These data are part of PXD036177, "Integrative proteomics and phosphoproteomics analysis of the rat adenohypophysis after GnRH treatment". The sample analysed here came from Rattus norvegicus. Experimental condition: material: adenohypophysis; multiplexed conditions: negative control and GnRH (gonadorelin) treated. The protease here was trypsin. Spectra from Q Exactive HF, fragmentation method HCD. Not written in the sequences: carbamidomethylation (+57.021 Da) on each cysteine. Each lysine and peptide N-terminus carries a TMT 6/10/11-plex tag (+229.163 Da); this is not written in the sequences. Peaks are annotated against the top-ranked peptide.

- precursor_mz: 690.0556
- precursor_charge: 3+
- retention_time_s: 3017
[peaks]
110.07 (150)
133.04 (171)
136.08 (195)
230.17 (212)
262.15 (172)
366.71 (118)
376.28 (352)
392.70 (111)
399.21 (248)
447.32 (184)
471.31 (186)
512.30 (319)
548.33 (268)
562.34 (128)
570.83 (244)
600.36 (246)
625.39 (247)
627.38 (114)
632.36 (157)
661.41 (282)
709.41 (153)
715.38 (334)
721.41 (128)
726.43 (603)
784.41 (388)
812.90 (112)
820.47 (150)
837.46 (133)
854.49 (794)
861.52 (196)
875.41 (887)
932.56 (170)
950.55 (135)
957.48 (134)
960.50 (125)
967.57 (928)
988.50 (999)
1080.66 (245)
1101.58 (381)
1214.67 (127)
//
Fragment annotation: immonium H = 110.07; immonium C(cam) = 133.04; cleaved tag = 230.17; y2 = 262.15; y3 = 399.21; b2 = 471.31; y4 = 512.30; b3 = 600.36; y6-NH3 = 709.41; b4 = 715.38; y6 = 726.43; y7-NH3 = 837.46; y7 = 854.49; b5 = 875.41; y8-NH3 = 950.55; a6 = 960.50; y8 = 967.57; b6 = 988.50; y9 = 1080.66; b7 = 1101.58; b8 = 1214.67
Peptide: QLEDCLILQTLLHSR
Certainty: 99%
Competing matches: n/a
Elemental formula: C87[13C]4H155N24[15N]O27S
Monoisotopic mass: 2067.1350 Da
Neutral mass: 2067.145 Da
Residues the ladder does not order: Q1-L2, T10-L11, S14-R15